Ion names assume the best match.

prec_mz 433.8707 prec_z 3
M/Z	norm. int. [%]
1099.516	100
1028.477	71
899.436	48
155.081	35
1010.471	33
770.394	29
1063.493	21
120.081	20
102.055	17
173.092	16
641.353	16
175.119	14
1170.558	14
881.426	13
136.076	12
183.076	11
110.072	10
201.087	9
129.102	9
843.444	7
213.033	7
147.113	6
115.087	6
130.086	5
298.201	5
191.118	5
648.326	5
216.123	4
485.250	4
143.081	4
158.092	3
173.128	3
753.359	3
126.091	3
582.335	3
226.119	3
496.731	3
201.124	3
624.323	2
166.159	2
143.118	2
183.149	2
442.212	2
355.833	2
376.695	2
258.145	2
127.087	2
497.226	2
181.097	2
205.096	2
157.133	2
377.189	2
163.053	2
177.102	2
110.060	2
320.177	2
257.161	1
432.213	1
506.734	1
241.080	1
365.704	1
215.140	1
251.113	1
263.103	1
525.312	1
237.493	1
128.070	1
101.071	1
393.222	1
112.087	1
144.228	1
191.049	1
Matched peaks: 175.12: y1, 485.25: y3, 641.35: y4, 770.39: y5, 899.44: y6, 1028.48: y7, 1099.52: y8, 1170.56: y9, 201.09: b2, 158.09: y1-NH3, 624.32: y4-NH3, 376.70: y5-H2O 2+, 377.19: y5-NH3 2+, 881.43: y6-H2O, 1010.47: y7-H2O, 183.08: b2-H2O, 102.06: a1, 173.09: a2, 115.09: int. AA-CO, 143.08: int. AA, 112.09: immonium R-NH3, 120.08: immonium F, 136.08: immonium Y
Potential peptides:
- EAAEEERYFR	very high, 99%
Elemental formula: C56H82N16O20
Calculated monoisotopic mass: 1298.5891 Da
Matched intensity: 70%
Bond coverage: 8 of 9
Organism: Danio rerio
Measured neutral mass: 1298.590 Da

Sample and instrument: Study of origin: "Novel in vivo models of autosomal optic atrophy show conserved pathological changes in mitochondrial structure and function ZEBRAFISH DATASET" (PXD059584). The sample is from Danio rerio. Experimental condition: material: larval heads. Digested with trypsin. MS/MS acquired on Q Exactive. Processing: isotope clusters collapsed and converted to charge 1; other peaks left as measured.